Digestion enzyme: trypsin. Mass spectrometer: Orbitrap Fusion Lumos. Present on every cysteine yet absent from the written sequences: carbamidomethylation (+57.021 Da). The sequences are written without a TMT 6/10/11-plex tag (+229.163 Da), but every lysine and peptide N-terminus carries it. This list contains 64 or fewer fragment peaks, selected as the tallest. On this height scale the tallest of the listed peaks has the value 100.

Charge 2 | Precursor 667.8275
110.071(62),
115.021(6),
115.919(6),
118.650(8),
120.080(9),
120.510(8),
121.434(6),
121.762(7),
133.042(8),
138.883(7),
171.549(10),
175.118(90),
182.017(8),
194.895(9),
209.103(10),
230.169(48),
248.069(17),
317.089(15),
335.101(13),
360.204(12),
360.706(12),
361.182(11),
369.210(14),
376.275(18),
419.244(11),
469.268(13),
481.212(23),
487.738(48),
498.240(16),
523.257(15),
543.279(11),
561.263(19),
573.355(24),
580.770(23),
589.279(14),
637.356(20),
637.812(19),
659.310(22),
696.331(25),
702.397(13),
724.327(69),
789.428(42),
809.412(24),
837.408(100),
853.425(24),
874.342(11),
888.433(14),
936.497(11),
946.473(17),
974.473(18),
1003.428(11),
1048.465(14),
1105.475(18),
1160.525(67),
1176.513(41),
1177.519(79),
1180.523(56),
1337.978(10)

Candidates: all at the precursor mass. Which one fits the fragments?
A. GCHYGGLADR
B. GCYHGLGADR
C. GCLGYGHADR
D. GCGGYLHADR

The answer is D.

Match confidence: firm
Explained peaks:
m/z 175.118: y1
m/z 361.182: y3
m/z 498.240: y4
m/z 888.433: y8
m/z 1048.465: y9
m/z 561.263: b4
m/z 724.327: b5
m/z 837.408: b6
m/z 974.473: b7
m/z 487.738: b7++
m/z 523.257: b8++
m/z 1160.525: b9
m/z 580.770: b9++
m/z 481.212: y4-NH3
m/z 696.331: a5
m/z 809.412: a6
m/z 946.473: a7
m/z 659.310: prec-NH3++
m/z 209.103: internal HA
m/z 110.071: immonium H
m/z 133.042: immonium C(cam)
m/z 230.169: tag ion